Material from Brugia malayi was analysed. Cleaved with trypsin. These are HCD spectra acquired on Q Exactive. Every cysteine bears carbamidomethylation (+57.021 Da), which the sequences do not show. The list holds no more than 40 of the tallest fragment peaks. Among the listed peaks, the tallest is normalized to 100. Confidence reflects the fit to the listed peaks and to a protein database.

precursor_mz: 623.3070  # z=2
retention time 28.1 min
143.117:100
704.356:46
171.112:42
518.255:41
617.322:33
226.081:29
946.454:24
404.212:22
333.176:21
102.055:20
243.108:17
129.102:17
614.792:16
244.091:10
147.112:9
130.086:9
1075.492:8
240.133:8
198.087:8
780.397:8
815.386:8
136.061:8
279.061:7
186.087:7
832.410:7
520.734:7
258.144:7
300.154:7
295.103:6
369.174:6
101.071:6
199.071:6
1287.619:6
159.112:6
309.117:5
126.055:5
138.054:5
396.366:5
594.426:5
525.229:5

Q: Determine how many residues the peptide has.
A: A total of 12 residues.

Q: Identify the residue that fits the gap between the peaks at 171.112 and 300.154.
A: The observed gap, 129.042, agrees with the residue mass of glutamate (E), 129.043.

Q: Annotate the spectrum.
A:
y1+: 147.112
y3+: 333.176
y4+: 404.212
y5+: 518.255
y6+: 617.322
y7+: 704.356
y8+: 832.410
y9+: 946.454
y10+: 1075.492
b2+: 171.112
b3+: 300.154
y1-H2O+: 129.102
y1-NH3+: 130.086
y2-H2O+: 258.144
y8-NH3+: 815.386
b5-NH3+: 525.229
a2+: 143.117
precursor-NH3++: 614.792
int(NA): 186.087
int(EN-H2O): 226.081
int(NQ): 243.108
int(EN): 244.091
Q immonium: 101.071
E immonium: 102.055

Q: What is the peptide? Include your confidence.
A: GLENQSVNAGEK
Estimated confidence: near certain
Also possible: none

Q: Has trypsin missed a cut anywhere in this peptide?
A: Missed sites: 0.

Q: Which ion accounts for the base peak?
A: That's a2+ at m/z 143.117, in other words the first 2 residues (GL), charge 1+, minus CO.

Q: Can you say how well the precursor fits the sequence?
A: m/z (calc) = 623.3071; error = -0.2 ppm.